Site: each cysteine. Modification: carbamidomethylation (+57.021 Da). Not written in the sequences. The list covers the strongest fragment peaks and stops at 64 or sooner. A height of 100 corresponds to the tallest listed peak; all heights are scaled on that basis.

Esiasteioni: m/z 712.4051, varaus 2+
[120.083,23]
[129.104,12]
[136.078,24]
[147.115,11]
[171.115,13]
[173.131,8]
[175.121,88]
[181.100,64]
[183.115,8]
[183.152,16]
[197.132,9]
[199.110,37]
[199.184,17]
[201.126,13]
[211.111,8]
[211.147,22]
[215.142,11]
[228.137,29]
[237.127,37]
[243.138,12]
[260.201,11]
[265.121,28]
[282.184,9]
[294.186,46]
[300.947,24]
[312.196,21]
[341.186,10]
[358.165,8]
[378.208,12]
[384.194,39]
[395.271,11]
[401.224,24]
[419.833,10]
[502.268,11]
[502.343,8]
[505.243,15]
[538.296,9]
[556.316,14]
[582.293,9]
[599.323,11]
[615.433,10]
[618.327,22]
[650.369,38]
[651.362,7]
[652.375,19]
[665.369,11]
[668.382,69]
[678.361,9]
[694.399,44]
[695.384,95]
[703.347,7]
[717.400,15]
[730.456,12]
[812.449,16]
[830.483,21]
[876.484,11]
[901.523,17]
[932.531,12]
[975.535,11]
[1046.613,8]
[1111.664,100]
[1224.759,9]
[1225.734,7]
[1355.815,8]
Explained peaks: y1 at 147.115; y2 at 260.201; y8 at 876.484; y10 at 1046.613; b2 at 265.121; b3 at 378.208; y1-H2O at 129.104; a2 at 237.127; immonium Y at 136.078
Shortlist:
1. TYLAVVM(+15.99)AVEALK: high
Modified residues: oxidation on M7
Molecular formula: C65H110N14O19S
Calculated mass: 1422.7792 Da
Intensity explained: 11%
Cleavages seen: 5 of 12
Neutral mass: 1422.796 Da
Residues whose order the peaks leave open: T1-Y2, A4-V5, V6-A11

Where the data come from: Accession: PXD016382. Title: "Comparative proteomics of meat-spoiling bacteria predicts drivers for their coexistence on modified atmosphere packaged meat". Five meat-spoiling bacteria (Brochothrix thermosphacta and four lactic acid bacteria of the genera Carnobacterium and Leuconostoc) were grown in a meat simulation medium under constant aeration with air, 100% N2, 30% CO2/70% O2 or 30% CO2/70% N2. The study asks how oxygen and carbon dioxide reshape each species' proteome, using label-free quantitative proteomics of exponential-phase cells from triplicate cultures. Proteolytic enzyme: trypsin. Fragment spectra were generated by HCD and measured on Q Exactive HF-X.